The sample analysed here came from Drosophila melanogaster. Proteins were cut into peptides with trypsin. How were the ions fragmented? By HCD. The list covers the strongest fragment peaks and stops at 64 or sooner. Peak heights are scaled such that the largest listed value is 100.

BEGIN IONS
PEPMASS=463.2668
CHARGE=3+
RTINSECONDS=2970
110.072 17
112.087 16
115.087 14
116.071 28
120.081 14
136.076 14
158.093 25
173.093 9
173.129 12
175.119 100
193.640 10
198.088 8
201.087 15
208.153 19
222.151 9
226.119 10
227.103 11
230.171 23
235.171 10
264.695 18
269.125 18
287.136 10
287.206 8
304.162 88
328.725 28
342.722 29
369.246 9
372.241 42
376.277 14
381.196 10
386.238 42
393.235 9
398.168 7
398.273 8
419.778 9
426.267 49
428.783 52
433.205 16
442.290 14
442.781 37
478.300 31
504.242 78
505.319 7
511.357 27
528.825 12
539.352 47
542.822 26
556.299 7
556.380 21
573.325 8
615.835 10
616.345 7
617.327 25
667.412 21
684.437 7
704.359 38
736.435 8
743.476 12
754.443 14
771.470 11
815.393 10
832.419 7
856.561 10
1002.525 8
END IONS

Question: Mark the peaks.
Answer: y(1) at 175.12, y(2) at 304.16, y(3) at 433.21, y(4) at 504.24, y(5) at 617.33, y(6) at 704.36, y(7) at 832.42, y(9) at 1002.53, b(1)^2 at 193.64, b(2)^2 at 222.15, b(3) at 556.38, b(4) at 684.44, b(4)^2 at 342.72, b(5) at 771.47, b(5)^2 at 386.24, b(6)^2 at 442.78, b(7)^2 at 478.30, b(8)^2 at 542.82, y(1)-NH3 at 158.09, y(2)-NH3 at 287.14, y(7)-NH3 at 815.39, b(2)-NH3 at 426.27, b(3)-NH3 at 539.35, b(4)-NH3 at 667.41, b(5)-NH3 at 754.44, a(5) at 743.48, int. AE-CO at 173.09, int. AE at 201.09, immonium R-NH3 at 112.09, cleaved tag at 230.17

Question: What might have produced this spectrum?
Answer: [TMT6plex]-RGLQSIAEER (prob. 0.99)